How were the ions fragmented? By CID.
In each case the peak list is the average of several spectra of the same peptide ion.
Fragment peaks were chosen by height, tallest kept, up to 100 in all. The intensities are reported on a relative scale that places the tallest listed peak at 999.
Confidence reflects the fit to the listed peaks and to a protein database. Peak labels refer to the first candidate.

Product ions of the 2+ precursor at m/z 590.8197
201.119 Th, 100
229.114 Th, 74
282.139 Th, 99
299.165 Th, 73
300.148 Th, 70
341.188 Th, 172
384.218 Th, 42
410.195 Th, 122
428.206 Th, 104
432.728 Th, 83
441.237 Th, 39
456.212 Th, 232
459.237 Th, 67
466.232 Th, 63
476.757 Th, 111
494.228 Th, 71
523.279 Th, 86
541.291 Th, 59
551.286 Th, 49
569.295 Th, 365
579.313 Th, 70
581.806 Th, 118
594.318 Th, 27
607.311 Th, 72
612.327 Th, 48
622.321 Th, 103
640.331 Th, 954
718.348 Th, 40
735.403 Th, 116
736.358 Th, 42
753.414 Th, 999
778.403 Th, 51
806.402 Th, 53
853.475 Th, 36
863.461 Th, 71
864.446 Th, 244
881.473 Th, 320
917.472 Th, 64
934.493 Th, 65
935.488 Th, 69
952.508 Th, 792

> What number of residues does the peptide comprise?
It has 11 residues.

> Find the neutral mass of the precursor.
Neutral mass: 1179.625 Da; formula: (m/z − 1.00728) × 2.

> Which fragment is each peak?
201.119 a2, 229.114 b2, 282.139 b3-H2O, 299.165 internal-VAQ, 300.148 b3, 341.188 y3, 384.218 internal-AQLA, 410.195 b4-H2O, 428.206 b4, 432.728 y8-NH3^2, 441.237 y8^2, 456.212 y4, 476.757 y9^2, 523.279 b5-H2O, 541.291 b5, 551.286 y5-H2O, 569.295 y5, 581.806 p-H2O^2, 594.318 b6-H2O, 612.327 b6, 622.321 y6-H2O, 640.331 y6, 735.403 y7-H2O, 753.414 y7, 863.461 y8-H2O, 864.446 y8-NH3, 881.473 y8, 934.493 y9-H2O, 935.488 y9-NH3, 952.508 y9

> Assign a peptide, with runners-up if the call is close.
1. EVAQLALDGHK (confidence 99%)

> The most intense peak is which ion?
The annotation at m/z 753.414 is y7, which stands for the last 7 residues (LALDGHK), charge 1+.